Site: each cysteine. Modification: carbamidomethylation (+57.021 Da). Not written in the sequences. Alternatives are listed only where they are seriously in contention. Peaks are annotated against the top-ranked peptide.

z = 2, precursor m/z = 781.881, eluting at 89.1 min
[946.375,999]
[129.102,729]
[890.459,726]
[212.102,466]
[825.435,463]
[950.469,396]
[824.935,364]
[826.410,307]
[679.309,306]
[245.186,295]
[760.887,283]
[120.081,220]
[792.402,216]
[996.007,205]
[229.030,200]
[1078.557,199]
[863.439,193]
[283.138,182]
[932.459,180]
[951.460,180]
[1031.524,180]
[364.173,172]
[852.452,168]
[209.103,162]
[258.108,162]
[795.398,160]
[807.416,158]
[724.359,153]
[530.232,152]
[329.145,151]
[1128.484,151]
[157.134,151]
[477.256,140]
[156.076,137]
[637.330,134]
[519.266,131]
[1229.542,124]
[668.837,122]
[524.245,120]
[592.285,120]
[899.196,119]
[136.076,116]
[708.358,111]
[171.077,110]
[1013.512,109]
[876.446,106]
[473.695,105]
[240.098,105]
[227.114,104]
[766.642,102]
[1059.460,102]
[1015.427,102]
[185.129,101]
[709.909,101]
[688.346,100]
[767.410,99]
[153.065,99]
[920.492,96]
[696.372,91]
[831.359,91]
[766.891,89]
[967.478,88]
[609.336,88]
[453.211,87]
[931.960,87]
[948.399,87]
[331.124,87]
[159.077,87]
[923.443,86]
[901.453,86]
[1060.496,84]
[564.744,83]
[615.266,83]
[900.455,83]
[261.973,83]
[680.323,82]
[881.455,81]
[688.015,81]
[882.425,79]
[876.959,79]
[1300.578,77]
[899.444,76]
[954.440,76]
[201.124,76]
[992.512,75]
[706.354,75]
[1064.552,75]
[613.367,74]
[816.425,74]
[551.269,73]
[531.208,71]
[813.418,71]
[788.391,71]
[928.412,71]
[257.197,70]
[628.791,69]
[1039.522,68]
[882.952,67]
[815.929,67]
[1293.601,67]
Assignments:
y(2) +IL 245.19
b(3) +(ac)-ASG 258.11
b(4) +A 329.15
b(6) +DS 531.21
b(9) +KGD 831.36
b(10) +D 946.38
b(10)^2+ 473.70
b(11) +L 1059.46
b(11)^2+ 530.23
b(3)-18 240.10
b(12)-18 1128.48
b(12)-18^2+ 564.74
b(13)-18 1229.54
b(13)-18^2+ 615.27
b(14)-18 1300.58
ID: (ac)-ASGADSKGDDLSTAIL
Assignment confidence: very likely
PTMs: acetylation on the N-terminus
Elemental formula: C64H107N17O28
Monoisotopic mass: 1561.7471 Da
Taxon: Homo sapiens
Stretches of unproven order: A1-G3, D5-S6, K7-D9, S12-A14
Looks chimeric with: KKVADALTNAVAHVDDMPNALSALSDLHAH (4+, m/z 781.90): y(1) 156.08, y(2) 227.11, b(2) 257.20, y(3) 364.17, y(4) 477.26, y(5) 592.29, b(6) 613.37, y(7) 792.40, y(8) 863.44, y(9) 950.47

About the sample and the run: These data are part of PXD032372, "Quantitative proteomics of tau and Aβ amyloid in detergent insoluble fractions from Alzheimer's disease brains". The specimen is from Homo sapiens. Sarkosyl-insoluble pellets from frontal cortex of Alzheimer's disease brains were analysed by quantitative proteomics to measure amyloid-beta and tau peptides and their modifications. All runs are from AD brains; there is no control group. Conditions of this sample: material: frontal cortex; clinical group: Alzheimer's disease. The sample was digested using Lys-N. MS instrument: Orbitrap Eclipse | fragmentation: HCD.